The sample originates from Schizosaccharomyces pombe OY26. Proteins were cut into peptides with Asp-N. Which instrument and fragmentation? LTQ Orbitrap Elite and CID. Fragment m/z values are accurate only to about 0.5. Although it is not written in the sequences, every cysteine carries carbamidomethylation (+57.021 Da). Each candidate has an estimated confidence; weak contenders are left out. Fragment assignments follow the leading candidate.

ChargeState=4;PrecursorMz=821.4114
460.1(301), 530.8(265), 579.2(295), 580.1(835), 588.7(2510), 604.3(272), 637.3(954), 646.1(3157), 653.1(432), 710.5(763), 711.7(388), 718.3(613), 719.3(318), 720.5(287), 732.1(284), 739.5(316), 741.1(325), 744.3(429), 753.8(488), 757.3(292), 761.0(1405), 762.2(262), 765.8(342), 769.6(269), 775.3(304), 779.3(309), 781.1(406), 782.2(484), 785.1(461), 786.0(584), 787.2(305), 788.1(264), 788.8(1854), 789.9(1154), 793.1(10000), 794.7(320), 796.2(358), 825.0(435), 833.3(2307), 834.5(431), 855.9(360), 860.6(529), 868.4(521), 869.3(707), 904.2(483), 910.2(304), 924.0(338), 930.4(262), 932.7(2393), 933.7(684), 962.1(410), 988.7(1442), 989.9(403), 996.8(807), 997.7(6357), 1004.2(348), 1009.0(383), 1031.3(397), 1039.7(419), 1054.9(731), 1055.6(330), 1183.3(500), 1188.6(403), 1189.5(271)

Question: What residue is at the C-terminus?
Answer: Residue: glutamine (Q).

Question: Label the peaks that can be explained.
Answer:
604.3 → y5
718.3 → y7
833.3 → y16 2+
932.7 → y19 2+
996.8 → y20 2+
788.8 → y23 3+
588.7 → b10 2+
646.1 → b11 2+

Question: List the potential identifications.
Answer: DAGYRRAEKKDEGAAPSGFAPSFRGGFGRPQ (confident, 99%)

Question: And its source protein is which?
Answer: Small ribosomal subunit protein eS10A (rps1001, O14112), residues 114 to 144.

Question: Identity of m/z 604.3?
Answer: At m/z 604.3: y5, corresponding to the last 5 residues (FGRPQ), charge 1+.

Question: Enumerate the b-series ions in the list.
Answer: b10 and b11.

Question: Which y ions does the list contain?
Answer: y5, y7, y16, y19, y20 and y23.